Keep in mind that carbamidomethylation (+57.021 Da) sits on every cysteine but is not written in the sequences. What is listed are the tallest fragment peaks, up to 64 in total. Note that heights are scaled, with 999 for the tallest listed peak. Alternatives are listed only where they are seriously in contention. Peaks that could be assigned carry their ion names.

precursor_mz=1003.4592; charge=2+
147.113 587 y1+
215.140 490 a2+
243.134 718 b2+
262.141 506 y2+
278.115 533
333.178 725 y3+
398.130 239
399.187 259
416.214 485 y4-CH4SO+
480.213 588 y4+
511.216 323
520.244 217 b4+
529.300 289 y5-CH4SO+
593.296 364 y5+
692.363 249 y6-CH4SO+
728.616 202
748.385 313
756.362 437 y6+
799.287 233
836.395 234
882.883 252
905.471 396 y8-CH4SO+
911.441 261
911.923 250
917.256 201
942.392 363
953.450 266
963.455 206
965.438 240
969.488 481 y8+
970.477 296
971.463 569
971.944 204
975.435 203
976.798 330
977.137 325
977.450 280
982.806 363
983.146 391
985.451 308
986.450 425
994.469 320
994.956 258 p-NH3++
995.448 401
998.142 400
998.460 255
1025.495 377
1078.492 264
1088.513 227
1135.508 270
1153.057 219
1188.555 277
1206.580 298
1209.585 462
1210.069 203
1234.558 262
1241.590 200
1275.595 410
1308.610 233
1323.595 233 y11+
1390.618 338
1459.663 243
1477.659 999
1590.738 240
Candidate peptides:
* LEYNYNSH[Oxidation]NVYIM[Oxidation]ADK (fair, 70%)
* none of these (speculative, 30%)
Measured neutral mass: 2004.904 Da

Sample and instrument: Taxonomy: Homo sapiens. Sample details: strain: HEK293T; material: cells; genotype: overexpression of Flag-tagged human RIPK1; treatment: anti-Flag pull-down of Flag-RIPK1; extract: anti-Flag immunoprecipitate, in-gel tryptic digest. The protease here was trypsin. Run on Orbitrap Fusion, fragmented with HCD.